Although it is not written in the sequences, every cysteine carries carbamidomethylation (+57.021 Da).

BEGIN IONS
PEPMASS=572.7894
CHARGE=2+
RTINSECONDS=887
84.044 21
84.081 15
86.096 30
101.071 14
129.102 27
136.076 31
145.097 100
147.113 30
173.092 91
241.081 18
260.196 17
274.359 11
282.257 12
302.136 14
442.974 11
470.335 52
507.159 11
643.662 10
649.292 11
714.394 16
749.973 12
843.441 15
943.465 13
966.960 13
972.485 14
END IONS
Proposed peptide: TAEEEDPIIK
Posterior probability: 0.99
Mods: none | Elemental formula: C49H81N11O20 | Calculated mass: 1143.5659 Da | Precursor error: -1.5 ppm | Protein match: MD-2-related lipid recognition domain-containing protein (MRO11.13, Q9FF97) | Position in protein: 138-147 | Order taken from the database: T1-A2, E5-D6, P7-I8
Peak labels: 147.11 [y1 +K], 260.20 [y2 +I], 470.34 [y4 +PI], 714.39 [y6 +ED], 843.44 [y7 +E], 972.49 [y8 +E], 173.09 [b2 +TA], 302.14 [b3 +E], 129.10 [y1-H2O], 145.10 [a2], 84.04 [immonium E-H2O], 84.08 [immonium K-NH3], 86.10 [immonium L/I]

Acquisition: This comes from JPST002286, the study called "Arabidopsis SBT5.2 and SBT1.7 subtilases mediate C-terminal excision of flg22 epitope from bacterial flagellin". Sample conditions: organism: Arabidopsis thaliana; strain: Columbia; material: native 2D gel piece of submerged culture medium; genotype: wild type; medium: B5 liquid medium with 1% sucrose; extract: in-gel Lys-C/trypsin digest. Enzyme: trypsin. Fragmentation: HCD; instrument: Q Exactive.